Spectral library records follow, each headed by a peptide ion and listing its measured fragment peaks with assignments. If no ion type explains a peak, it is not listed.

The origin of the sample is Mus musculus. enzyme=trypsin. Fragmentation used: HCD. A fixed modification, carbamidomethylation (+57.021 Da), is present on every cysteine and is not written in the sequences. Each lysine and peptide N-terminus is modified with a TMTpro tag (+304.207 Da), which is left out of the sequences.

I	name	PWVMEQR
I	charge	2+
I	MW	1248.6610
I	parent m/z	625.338
m/e        INTENSITY  Ion
158.092    13         y1-NH3
175.119    46         y1
286.151    17         y2-NH3
303.178    100        y2
305.214    23         whole tag
560.352    12         a2
563.260    11         y4
588.346    32         b2
659.421    12         a3
662.329    12         y5
687.415    62         b3
818.456    41         b4
848.408    12         y6
947.498    70         b5
1075.561   12         b6
$$$$
Posterior probability: 0.99

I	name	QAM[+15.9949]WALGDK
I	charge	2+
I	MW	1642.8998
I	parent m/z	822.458
m/e        INTENSITY  Ion
305.214    5          whole tag
405.278    3          a1
433.273    13         b1
451.320    15         y1
504.310    8          b2
566.347    3          y2
587.347    5          b3-CH4SO
623.368    13         y3
651.345    5          b3
736.452    10         y4
773.427    5          b4-CH4SO
790.458    100        y5-NH3
807.489    9          y5
837.425    5          b4
844.464    7          b5-CH4SO
908.462    7          b5
957.548    7          b6-CH4SO
993.568    7          y6
1021.547   5          b6
1076.605   4          y7-CH4SO
1129.595   7          b8-CH4SO
1147.643   6          y8-CH4SO
1193.594   5          b8
1211.642   3          y8
$$$$
Posterior probability: 0.99